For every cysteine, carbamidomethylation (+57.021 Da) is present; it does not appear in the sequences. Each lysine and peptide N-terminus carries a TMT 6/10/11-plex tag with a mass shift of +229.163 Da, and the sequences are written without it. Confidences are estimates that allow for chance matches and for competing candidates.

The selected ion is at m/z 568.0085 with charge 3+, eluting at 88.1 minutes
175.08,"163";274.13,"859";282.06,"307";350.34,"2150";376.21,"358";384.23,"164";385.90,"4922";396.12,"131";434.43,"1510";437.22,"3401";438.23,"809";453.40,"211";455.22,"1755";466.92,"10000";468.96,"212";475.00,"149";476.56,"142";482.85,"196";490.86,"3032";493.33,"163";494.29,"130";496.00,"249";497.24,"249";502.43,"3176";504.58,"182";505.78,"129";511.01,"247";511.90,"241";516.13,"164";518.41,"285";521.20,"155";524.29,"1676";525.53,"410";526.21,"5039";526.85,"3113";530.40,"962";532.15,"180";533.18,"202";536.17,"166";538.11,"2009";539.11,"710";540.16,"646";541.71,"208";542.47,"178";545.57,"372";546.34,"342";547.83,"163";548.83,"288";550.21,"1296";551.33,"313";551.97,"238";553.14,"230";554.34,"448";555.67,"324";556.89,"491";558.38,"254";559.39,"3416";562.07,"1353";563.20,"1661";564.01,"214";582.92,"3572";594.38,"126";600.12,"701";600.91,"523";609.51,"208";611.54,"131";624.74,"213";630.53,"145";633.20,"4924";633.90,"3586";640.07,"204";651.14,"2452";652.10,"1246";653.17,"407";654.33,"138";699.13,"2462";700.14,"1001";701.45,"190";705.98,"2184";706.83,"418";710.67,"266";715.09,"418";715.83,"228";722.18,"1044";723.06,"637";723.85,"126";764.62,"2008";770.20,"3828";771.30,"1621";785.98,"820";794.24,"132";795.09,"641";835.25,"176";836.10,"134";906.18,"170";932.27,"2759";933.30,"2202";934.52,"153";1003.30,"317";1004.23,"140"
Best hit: ADLAVAPLAITYVR
Posterior probability: 0.99
Could also be: none found
Molecular formula: C76[13C]4H133N18[15N]O21 | Precursor mass error: +0.5 ppm | Cleavages seen: 10 of 13 | Protein: Glutamate receptor ionotropic, kainate 2 (Grik2, P39087) | Protein's organism: Mus musculus | Order not fixed by the main ion series: A1-A4
Fragment annotation: 274.13 y2 | 437.22 y3 | 538.11 y4 | 651.14 y5 | 722.18 y6 | 932.27 y8 | 466.92 y8(2+) | 1003.30 y9 | 502.43 y9(2+) | 600.12 b4 | 699.13 b5 | 770.20 b6 | 434.43 b7(2+) | 490.86 b8(2+) | 526.21 b9(2+) | 582.92 b10(2+) | 633.20 b11(2+) | 764.62 b13(2+) | 511.01 b3-H2O | 705.98 b12-H2O(2+) | 562.07 precursor-H2O(3+) | 438.23 y3 iso1 | 539.11 y4 iso1 | 652.10 y5 iso1 | 700.14 b5 iso1 | 723.06 y6 iso1 | 771.30 b6 iso1 | 1004.23 y9 iso1

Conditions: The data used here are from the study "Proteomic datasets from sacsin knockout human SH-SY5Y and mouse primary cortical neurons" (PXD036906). Organism: Mus musculus. Enzyme used for proteolysis: trypsin. Fragmentation was carried out by CID. Fragments were measured at unit resolution, so match them within 0.5 m/z.